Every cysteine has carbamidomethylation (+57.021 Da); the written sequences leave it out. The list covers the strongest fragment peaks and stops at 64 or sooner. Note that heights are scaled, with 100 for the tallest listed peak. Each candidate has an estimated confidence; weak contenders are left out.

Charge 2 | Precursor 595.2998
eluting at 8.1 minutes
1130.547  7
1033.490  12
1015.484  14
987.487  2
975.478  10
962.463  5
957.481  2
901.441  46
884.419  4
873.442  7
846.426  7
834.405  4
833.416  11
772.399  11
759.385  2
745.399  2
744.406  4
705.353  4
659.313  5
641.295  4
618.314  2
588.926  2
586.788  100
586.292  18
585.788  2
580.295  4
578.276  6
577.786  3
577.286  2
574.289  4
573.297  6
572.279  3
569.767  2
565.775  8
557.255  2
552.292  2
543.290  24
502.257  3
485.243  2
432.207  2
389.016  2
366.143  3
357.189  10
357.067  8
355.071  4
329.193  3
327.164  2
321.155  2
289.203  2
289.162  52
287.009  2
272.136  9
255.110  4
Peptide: RAEQSSLENR [99%]
PTMs: none
Molecular formula: C46H80N18O19
Theoretical neutral mass: 1188.5847 Da
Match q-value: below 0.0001
Protein match: DNA-directed RNA polymerase subunit beta' (rpoC, Q1D7U2)
Protein positions: 935-944
Species: Myxococcus xanthus
Residues whose order the peaks leave open: none
Peak identities: 289.162: y2, 618.314: y5, 705.353: y6, 833.416: y7, 962.463: y8, 1033.490: y9, 357.189: b3, 485.243: b4, 572.279: b5, 659.313: b6, 772.399: b7, 901.441: b8, 1015.484: b9, 272.136: y2-NH3, 641.295: b6-H2O, 321.155: b6-H2O^2, 884.419: b8-NH3, 329.193: a3, 744.406: a7, 873.442: a8, 987.487: a9, 586.292: parent-H2O^2, 586.788: parent-NH3^2

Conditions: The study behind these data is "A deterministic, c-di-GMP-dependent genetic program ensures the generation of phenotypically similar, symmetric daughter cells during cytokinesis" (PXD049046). The sample derives from Myxococcus xanthus. Sample details: material: cells; treatment: biotin 100 µM and cephalexin 35 µg/ml; time: 4 h; medium: 1% CTT liquid medium; extract: streptavidin enrichment of biotinylated proteins, on-bead tryptic digest. Peptides were generated by digestion with trypsin. Mass spectrometer: Orbitrap Exploris 480. Fragmentation method: HCD.